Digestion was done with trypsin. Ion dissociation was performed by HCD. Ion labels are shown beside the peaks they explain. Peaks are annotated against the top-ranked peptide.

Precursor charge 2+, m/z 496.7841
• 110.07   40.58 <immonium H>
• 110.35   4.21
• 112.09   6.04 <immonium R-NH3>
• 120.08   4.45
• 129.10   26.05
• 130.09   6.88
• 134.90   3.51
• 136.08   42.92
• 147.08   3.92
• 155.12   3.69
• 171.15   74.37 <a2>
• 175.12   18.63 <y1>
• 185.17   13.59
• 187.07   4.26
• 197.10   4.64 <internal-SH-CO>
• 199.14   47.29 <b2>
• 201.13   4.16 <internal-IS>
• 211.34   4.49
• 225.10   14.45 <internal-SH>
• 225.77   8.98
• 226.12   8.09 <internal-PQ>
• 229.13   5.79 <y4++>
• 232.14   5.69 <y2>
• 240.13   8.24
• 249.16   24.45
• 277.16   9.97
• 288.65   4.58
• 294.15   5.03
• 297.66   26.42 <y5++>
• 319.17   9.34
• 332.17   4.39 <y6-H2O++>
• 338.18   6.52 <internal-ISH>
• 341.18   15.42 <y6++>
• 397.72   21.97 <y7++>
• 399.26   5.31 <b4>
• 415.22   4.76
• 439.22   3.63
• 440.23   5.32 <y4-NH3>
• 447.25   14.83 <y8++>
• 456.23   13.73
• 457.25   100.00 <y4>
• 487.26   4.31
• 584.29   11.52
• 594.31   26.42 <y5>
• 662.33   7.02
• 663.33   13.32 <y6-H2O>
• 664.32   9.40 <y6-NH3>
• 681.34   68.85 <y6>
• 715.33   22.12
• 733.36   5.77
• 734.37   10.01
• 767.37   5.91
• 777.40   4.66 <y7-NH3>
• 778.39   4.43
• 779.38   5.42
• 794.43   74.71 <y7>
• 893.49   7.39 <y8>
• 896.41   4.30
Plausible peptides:
  VVISHPQGR (99%)
Elemental formula: C43H73N15O12 | Error: -2.7 ppm | Share of listed intensity explained: 69% | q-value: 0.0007 | Precursor neutral mass: 991.554 Da
Probably co-isolated: YLMQHGSR/2 at m/z 496.24, with b2 277.16, y3 319.17, y4 456.23, y5 584.29, y6 715.33